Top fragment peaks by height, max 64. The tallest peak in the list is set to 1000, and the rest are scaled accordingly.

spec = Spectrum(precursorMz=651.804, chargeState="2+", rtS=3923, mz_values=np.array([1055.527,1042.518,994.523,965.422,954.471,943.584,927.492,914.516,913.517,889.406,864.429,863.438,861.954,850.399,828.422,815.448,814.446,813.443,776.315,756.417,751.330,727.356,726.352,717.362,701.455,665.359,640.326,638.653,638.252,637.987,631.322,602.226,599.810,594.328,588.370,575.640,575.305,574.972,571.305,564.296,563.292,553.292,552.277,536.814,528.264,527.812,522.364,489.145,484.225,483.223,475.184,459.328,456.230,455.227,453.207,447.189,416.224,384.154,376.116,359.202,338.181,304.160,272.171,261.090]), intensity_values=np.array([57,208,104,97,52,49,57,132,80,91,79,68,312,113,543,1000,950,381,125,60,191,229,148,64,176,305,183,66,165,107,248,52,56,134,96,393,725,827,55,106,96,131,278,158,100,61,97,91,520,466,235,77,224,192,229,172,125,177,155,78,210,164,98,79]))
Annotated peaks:
ion	m/z
y6	828.422
y5	665.359
y4	552.277
b4	475.184
y3	453.207
y2	338.181
y8	1042.518
b6	751.330
a4	447.189
b5	638.252
b3	376.116
b7	850.399
b8	965.422
b2	261.090
y7	927.492
First choice: MEDVYIVDYR
Match confidence: 0.99
PTMs: none
Neutral mass: 1301.593 Da
Residues whose order the peaks leave open: M1-E2, Y9-R10

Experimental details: Proteolysis was carried out with trypsin. Fragmentation was carried out by CID, with LTQ Orbitrap Velos as the instrument.